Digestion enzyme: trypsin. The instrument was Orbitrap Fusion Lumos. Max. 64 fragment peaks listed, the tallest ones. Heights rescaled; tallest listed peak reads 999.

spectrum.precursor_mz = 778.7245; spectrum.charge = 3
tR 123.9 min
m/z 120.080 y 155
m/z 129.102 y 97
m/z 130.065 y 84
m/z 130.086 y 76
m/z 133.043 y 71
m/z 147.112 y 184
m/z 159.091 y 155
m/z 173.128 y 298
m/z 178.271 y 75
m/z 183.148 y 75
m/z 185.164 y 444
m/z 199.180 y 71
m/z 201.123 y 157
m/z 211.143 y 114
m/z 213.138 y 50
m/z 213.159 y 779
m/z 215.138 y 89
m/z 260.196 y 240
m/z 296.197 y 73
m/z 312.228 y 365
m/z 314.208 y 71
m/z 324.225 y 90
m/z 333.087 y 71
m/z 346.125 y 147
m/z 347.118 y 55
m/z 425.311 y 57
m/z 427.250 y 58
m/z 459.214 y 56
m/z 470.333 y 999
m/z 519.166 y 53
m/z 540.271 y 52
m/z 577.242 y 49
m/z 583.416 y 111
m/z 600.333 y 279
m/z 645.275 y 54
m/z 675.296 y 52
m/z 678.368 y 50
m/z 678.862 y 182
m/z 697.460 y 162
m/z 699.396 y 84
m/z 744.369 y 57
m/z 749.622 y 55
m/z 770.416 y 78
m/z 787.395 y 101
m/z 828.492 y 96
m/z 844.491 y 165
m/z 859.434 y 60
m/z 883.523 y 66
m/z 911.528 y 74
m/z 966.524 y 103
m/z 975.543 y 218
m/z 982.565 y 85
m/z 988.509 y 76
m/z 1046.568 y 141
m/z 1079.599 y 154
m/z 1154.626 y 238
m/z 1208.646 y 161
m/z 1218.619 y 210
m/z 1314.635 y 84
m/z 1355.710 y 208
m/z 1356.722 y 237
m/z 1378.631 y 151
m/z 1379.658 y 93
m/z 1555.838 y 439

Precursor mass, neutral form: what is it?
The calculation (m/z − 1.00728) × 3 returns 2333.152 Da.

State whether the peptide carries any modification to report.
Yes, report carbamidomethylation on C9 and oxidation on M14.

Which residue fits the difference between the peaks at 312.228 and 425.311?
The step is 113.083; leucine or isoleucine (L/I) has residue mass 113.084 and matches it.

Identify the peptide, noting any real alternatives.
VLVITEDWC(+57.02)GDAMM(+15.99)NLPILK
Confidence in the match: 0.85
Alternatives: VLVITEDWC(+57.02)GDAM(+15.99)MNLPILK, 0.10

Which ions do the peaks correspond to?
ion	m/z
y(1)	147.112
y(2)	260.196
y(4)	470.333
y(5)	583.416
y(6)	697.460
y(7)	844.491
y(8)	975.543
y(9)	1046.568
y(11)	1218.619
b(2)	213.159
b(3)	312.228
b(4)	425.311
y(1)-H2O	129.102
y(1)-NH3	130.086
y(11)-CH4SO	1154.626
a(2)	185.164
internal-LP-CO	183.148
internal-LP	211.143
internal-IT	215.138
internal-VIT-H2O	296.197
internal-VIT	314.208
internal-LPI	324.225
internal-C(+57.02)GD	333.087
internal-TED	346.125
internal-WC(+57.02)	347.118
internal-DWC(+57.02)G	519.166
imm C(cam)	133.043
imm W	159.091

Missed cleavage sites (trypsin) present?
It has none.